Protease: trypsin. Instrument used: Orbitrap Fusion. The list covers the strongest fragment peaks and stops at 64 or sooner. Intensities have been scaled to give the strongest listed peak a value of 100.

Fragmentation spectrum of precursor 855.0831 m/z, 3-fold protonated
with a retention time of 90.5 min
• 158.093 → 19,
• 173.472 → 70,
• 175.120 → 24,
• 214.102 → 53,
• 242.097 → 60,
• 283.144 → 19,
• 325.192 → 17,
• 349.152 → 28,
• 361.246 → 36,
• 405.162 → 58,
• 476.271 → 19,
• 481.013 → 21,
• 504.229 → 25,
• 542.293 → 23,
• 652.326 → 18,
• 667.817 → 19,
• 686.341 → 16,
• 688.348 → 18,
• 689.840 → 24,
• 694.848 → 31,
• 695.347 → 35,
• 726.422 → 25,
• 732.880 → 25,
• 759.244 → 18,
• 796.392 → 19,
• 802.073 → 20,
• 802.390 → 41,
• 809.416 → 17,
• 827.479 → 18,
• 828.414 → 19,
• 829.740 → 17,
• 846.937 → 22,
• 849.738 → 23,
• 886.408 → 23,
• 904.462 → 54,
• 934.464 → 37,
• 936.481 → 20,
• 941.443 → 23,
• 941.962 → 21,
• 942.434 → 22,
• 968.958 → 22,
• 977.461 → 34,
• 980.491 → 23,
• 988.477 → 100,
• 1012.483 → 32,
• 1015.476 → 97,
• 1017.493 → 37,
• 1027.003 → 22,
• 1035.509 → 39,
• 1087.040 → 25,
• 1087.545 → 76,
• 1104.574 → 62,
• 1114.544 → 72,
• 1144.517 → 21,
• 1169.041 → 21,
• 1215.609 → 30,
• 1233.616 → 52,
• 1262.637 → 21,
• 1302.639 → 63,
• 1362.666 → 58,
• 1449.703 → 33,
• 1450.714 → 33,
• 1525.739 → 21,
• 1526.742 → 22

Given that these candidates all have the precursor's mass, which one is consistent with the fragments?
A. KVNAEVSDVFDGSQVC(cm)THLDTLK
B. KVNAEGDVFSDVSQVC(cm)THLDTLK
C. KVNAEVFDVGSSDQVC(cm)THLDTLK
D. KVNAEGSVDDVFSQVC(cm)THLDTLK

D.

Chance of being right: 99%
Labelled peaks: 988.477 = y8 | 1015.476 = b10 | 1087.545 = y9 | 1114.544 = b11 | 1302.639 = y11 | 361.246 = y3 | 1449.703 = y12 | 1450.714 = y12 13C | 1215.609 = y10 | 726.422 = y6 | 542.293 = b5 | 476.271 = y4 | 325.192 = b3-NH3 | 686.341 = b7